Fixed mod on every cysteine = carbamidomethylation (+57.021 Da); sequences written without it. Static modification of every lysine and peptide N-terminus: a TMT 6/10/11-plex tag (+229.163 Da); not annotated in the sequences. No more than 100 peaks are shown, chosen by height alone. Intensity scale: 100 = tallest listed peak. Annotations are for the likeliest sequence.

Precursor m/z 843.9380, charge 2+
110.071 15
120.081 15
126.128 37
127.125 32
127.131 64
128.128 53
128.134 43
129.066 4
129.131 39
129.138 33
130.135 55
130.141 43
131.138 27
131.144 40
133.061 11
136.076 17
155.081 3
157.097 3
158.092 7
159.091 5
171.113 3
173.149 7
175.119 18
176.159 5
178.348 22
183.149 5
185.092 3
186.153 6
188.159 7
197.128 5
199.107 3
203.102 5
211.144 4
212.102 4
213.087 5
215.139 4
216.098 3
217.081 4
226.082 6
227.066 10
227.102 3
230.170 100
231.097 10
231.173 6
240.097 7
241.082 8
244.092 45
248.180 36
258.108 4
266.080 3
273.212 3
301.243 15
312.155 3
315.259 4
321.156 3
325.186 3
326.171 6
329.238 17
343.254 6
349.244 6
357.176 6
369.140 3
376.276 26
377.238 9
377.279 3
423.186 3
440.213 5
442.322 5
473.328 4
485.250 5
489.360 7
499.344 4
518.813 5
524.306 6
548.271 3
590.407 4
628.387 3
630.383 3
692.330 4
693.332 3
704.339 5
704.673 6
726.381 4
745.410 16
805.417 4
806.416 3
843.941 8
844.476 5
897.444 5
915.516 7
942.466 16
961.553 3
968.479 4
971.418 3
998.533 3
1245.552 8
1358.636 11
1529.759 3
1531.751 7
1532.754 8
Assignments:
120.081 imm. F
126.128 tag reporter
127.125 tag reporter
127.131 tag reporter
128.128 tag reporter
128.134 tag reporter
129.131 tag reporter
129.138 tag reporter
130.135 tag reporter
130.141 tag reporter
131.138 tag reporter
131.144 tag reporter
136.076 imm. Y
158.092 y1-NH3
175.119 y1
230.170 whole tag
231.173 whole tag iso1
301.243 a1
321.156 y2-NH3
329.238 b1
357.176 DVAA internal
442.322 b2
485.250 y3
499.344 b3
630.383 b4
745.410 b5
843.941 precursor 2+
915.516 b7
942.466 y8
1245.552 y11
1358.636 y12
Candidates:
1. VIGMDVAASEFYR | very high, 99%
PTMs: only the fixed ones | Monoisotopic mass: 1685.8650 Da | Error: -2.1 ppm | Matched intensity: 63% | Bond coverage: 8 of 12 | Observed mass: 1685.861 Da | Cleavage: one end was not made by the enzyme

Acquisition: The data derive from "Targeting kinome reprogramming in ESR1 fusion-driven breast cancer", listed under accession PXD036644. The study covers Homo sapiens and Mus musculus. Sample conditions: material: patient-derived xenograft tumor; clinical group: ER-positive breast cancer; fraction: 05. Digestion: trypsin. Mass spectrometer: LTQ Orbitrap. Fragmentation method: HCD.